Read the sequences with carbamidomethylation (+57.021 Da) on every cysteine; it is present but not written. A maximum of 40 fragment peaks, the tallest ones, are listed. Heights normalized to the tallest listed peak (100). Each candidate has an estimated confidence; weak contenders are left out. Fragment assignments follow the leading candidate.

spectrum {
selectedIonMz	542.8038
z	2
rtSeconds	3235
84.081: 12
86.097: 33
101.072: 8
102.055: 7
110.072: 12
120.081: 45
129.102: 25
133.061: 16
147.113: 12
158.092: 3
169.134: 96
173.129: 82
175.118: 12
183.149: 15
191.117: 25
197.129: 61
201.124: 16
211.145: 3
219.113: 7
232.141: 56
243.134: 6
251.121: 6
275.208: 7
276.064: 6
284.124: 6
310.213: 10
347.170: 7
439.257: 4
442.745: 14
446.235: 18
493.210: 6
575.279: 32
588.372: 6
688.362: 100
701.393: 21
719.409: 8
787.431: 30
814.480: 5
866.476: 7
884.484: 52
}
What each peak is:
86.097: imm(L/I)
102.055: imm(E)
158.092: y1-NH3
169.134: internal VP-CO
173.129: a2
175.118: y1
197.129: internal VP
201.124: b2
232.141: y2
243.134: internal LE
310.213: internal PVL
347.170: y3
439.257: internal PVLE
442.745: y8^2
446.235: y4
575.279: y5
688.362: y6
787.431: y7
866.476: y8-H2O
884.484: y8
First choice: TVPVLEVDGR - confident
Mods: none; Calculated mass: 1083.5924 Da; Precursor mass error: +0.6 ppm; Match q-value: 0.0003; From protein: Glutathione S-transferase (DPMN_004069, A0A9D4RVK1); Residues: 50-59; Neutral mass: 1083.593 Da; Order not fixed by the main ion series: T1-V2

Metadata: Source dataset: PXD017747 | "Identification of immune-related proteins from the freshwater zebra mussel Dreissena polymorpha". The sample under study is from Dreissena polymorpha. enzyme=trypsin. Instrument of acquisition: Q Exactive HF.